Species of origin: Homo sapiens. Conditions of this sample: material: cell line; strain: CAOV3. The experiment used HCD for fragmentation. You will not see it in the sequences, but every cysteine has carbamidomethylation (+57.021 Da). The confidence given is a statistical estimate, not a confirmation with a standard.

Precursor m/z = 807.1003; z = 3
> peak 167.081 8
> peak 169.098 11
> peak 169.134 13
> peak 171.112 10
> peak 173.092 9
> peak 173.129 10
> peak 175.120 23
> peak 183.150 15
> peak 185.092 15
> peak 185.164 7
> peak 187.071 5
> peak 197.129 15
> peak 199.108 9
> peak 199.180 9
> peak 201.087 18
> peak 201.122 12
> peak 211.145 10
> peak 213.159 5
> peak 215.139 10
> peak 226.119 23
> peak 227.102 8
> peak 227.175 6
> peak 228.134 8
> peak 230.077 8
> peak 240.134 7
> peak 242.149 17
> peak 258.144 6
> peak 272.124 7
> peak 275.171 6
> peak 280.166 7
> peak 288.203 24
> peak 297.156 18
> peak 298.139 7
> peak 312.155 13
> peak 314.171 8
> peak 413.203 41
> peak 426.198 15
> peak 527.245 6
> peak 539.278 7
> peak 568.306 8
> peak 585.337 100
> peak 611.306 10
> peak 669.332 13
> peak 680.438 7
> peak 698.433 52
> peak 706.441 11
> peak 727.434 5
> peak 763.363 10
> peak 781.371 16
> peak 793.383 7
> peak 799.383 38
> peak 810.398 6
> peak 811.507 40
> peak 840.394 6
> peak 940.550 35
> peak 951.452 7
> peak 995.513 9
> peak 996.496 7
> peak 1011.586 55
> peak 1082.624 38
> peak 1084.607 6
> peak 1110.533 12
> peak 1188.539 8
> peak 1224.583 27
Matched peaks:
  175.120 y1 +R
  288.203 y2 +L
  585.337 y5 +PAE
  811.507 y7 +IL
  940.550 y8 +E
  1011.586 y9 +A
  1082.624 y10 +A
  185.092 b2 +PS
  413.203 b4 +LD
  611.306 b6 +PT
  799.383 b8 +ST
  995.513 b10 +PV
  1110.533 b11 +D
  1224.583 b12 +N
  568.306 y5-NH3
  167.081 b2-H2O
  280.166 b3-H2O
  781.371 b8-H2O
  169.098 internal-PA
  169.134 internal-PV-CO
  171.112 internal-PT-CO
  173.092 internal-AE-CO
  173.129 internal-SL-CO
  183.150 internal-LP-CO
  197.129 internal-PV
  199.108 internal-PT
  199.180 internal-IL-CO
  201.087 internal-AE
  201.122 internal-SL
  211.145 internal-LP
  227.175 internal-IL
  228.134 internal-NL
  230.077 internal-DN
  272.124 internal-AAE
  298.139 internal-PAE
  312.155 internal-PVD
  314.171 internal-AEI
  426.198 internal-PVDN
Call: PSLDPTSTPVDNLAAEILPAELR, near certain, 99%
Mods: none
Theoretical neutral mass: 2418.2642 Da
Explained intensity: 73%
Cleavages seen: 14 of 22
Protein match: Protein Hook homolog 2 (HOOK2, Q96ED9)
Position in protein: 436-458